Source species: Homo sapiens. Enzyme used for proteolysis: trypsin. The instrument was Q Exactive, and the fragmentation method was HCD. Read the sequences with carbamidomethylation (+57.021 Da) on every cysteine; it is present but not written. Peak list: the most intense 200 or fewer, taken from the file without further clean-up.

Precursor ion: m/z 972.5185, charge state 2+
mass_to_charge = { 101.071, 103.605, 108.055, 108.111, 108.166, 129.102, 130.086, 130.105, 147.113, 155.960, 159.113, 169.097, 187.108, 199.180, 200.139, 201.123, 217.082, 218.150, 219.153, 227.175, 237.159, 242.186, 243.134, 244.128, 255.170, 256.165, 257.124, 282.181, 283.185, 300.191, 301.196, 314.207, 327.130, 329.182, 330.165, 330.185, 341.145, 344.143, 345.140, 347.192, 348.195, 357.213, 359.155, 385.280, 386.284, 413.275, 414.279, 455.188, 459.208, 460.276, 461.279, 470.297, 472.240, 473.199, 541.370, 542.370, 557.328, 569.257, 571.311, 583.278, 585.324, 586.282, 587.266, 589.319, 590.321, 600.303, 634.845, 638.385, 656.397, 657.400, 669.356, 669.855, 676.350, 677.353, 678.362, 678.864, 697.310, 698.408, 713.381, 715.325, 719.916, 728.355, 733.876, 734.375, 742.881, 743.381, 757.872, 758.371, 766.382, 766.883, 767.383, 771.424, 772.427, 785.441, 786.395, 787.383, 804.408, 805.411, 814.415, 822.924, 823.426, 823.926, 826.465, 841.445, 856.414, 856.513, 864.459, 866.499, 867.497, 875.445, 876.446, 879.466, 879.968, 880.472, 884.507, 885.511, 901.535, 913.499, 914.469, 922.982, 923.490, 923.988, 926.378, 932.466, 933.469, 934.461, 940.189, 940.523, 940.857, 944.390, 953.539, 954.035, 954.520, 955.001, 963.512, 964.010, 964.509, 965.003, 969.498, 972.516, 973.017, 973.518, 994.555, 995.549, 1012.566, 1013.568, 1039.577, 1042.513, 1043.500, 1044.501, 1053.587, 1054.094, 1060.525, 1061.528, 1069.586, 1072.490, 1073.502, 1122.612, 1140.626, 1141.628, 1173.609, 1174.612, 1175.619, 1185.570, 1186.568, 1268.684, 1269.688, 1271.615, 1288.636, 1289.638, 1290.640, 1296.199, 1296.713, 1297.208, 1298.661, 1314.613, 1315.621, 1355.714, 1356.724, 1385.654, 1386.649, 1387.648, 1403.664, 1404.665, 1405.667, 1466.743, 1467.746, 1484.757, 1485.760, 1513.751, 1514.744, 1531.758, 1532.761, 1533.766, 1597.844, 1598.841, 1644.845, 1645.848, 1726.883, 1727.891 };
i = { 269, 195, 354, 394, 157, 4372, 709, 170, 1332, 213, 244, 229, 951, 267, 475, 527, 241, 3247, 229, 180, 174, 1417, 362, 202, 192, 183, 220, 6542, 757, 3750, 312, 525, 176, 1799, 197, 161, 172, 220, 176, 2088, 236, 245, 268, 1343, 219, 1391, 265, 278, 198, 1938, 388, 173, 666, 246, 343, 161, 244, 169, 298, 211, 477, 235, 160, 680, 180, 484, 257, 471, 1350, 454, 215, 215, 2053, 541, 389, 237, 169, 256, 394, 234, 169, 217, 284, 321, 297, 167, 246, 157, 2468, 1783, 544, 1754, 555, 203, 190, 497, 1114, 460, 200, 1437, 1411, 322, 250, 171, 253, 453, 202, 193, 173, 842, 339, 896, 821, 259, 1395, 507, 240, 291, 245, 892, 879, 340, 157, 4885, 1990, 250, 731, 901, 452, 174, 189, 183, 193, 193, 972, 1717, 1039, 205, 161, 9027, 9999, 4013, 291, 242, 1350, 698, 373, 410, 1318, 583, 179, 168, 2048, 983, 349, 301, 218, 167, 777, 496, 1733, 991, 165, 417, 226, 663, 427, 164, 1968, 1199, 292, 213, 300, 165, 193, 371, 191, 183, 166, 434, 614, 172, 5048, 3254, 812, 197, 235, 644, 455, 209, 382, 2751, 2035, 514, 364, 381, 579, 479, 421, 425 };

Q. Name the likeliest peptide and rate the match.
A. VSLLKDDLQGAQSEIEAK
Confidence in the match: firm, 99%
Alternative assignments: -

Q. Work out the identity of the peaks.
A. 101.071 immonium Q, 129.102 y1-H2O, 130.086 y1-NH3, 130.105 y1-H2O M+1, 147.113 y1, 159.113 a2, 169.097 b2-H2O, 187.108 b2, 199.180 int(LL-CO), 200.139 y2-H2O, 201.123 y2-NH3, 217.082 int(SE), 218.150 y2, 219.153 y2 M+1, 227.175 int(LL), 242.186 int(LK), 243.134 int(EI), 244.128 int(KD), 257.124 int(QGA), 282.181 b3-H2O, 283.185 b3-H2O M+1, 300.191 b3, 301.196 b3 M+1, 314.207 int(SLL), 327.130 int(QSE-H2O), 329.182 y3-H2O, 330.165 y3-NH3, 330.185 y3-H2O M+1, 344.143 int(DDL), 345.140 int(QSE), 347.192 y3, 348.195 y3 M+1, 357.213 int(LKD), 359.155 int(KDD), 385.280 a4, 386.284 a4 M+1, 413.275 b4, 414.279 b4 M+1, 459.208 int(SEIE), 460.276 y4, 461.279 y4 M+1, 470.297 int(LLKD), 472.240 int(LKDD), 541.370 b5, 542.370 b5 M+1, 571.311 y5-H2O, 589.319 y5, 590.321 y5 M+1, 634.845 b12 2+, 638.385 b6-H2O, 656.397 b6, 657.400 b6 M+1, 669.356 b13-H2O 2+, 669.855 b13-H2O 2+ M+1, 676.350 y6, 677.353 y6 M+1, 678.362 y6 M+2, 733.876 b14-H2O 2+, 734.375 b14-NH3 2+, 742.881 b14 2+, 743.381 b14 2+ M+1, 757.872 y14-NH3 2+, 758.371 y14-NH3 2+ M+1, 766.382 y14 2+, 766.883 y14 2+ M+1, 767.383 y14 2+ M+2, 771.424 b7, 772.427 b7 M+1, 786.395 y7-H2O, 787.383 y7-NH3, 804.408 y7, 805.411 y7 M+1, 814.415 y15-NH3 2+, 822.924 y15 2+, 823.426 y15 2+ M+1, 823.926 y15 2+ M+2, 856.513 a8, 866.499 b8-H2O, 867.497 b8-H2O M+1, 875.445 y8, 876.446 y8 M+1, 879.466 y16 2+, 879.968 y16 2+ M+1, 880.472 y16 2+ M+2, 884.507 b8, 885.511 b8 M+1, 922.982 y17 2+, 923.490 y17 2+ M+1, 923.988 y17 2+ M+2, 932.466 y9, 933.469 y9 M+1, 963.512 p-H2O 2+, 964.010 p-NH3 2+, 964.509 p-NH3 2+ M+1, 965.003 p-NH3 2+ M+2, 972.516 p 2+, 973.017 p 2+ M+1, 973.518 p 2+ M+2, 994.555 b9-H2O, 1012.566 b9, 1013.568 b9 M+1, 1042.513 y10-H2O, 1043.500 y10-NH3, 1044.501 y10-NH3 M+1, 1060.525 y10, 1061.528 y10 M+1, 1069.586 b10, 1122.612 b11-H2O, 1140.626 b11, 1141.628 b11 M+1, 1173.609 y11, 1174.612 y11 M+1, 1175.619 y11 M+2, 1268.684 b12, 1269.688 b12 M+1, 1271.615 y12-NH3, 1288.636 y12, 1289.638 y12 M+1, 1290.640 y12 M+2, 1355.714 b13, 1356.724 b13 M+1, 1385.654 y13-H2O, 1386.649 y13-H2O M+1, 1387.648 y13-H2O M+2, 1403.664 y13, 1404.665 y13 M+1, 1405.667 y13 M+2, 1466.743 b14-H2O, 1467.746 b14-H2O M+1, 1484.757 b14, 1485.760 b14 M+1, 1513.751 y14-H2O, 1514.744 y14-NH3, 1531.758 y14, 1532.761 y14 M+1, 1533.766 y14 M+2, 1597.844 b15, 1598.841 b15 M+1, 1644.845 y15, 1645.848 y15 M+1, 1726.883 b16, 1727.891 b16 M+1

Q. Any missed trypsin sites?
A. The enzyme failed to cut after K5, giving a count of 1.

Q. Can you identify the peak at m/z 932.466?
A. m/z 932.466 represents y9, namely the last 9 residues (GAQSEIEAK), charge 1+.

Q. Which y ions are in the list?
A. y1, y2, y3, y4, y5, y6, y7, y8, y9, y10, y11, y12, y13, y14, y15, y16 and y17.